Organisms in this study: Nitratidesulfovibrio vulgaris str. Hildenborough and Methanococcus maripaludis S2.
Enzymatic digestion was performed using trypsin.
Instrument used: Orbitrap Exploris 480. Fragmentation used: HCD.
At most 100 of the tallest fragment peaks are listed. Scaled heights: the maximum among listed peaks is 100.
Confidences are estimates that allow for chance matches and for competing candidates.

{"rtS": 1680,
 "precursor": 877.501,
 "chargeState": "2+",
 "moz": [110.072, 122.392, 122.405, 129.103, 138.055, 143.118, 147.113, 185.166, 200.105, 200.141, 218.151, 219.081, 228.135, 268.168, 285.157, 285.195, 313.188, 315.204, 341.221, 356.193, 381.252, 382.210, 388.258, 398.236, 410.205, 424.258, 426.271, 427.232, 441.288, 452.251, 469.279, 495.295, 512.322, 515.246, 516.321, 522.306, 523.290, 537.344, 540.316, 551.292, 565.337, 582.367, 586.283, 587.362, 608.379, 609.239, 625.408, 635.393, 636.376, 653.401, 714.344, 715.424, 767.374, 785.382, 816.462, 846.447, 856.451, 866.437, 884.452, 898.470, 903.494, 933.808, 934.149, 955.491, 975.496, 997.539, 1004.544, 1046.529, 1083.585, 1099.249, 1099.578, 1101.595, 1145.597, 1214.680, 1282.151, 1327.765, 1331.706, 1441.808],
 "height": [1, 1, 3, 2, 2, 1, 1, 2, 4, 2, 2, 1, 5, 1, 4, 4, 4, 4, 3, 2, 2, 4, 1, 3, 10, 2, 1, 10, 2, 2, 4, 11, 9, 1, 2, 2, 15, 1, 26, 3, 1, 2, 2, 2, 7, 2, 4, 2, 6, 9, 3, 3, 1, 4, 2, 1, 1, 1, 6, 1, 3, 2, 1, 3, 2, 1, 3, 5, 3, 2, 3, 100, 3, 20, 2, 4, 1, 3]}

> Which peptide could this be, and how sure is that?
AAGLNIIPTSTGAAQAVAK (prob. 0.99)

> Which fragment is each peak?
y1-H2O 129.103; y1 147.113; b3 200.105; y2-H2O 200.141; y2 218.151; int. LN 228.135; int. GLN 285.157; a4 285.195; b4 313.188; int. LNI 341.221; int. AGLN 356.193; y4 388.258; b5-NH3 410.205; b5 427.232; y10++ 452.251; a6 512.322; int. PTSTGA 515.246; y5 516.321; b6-H2O 522.306; b6-NH3 523.290; b6 540.316; a7 625.408; b7-H2O 635.393; b7-NH3 636.376; b7 653.401; y9 816.462; y10 903.494; y11 1004.544; y12-H2O 1083.585; y12 1101.595; y13 1214.680; y14 1327.765; y15 1441.808

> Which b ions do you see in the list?
b3, b4, b5, b6 and b7.

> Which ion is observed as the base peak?
m/z 1101.595 is identified as y12, representing the last 12 residues (PTSTGAAQAVAK), charge 1+.

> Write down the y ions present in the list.
y1, y2, y4, y5, y9, y10, y11, y12, y13, y14 and y15.

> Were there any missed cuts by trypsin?
No, none.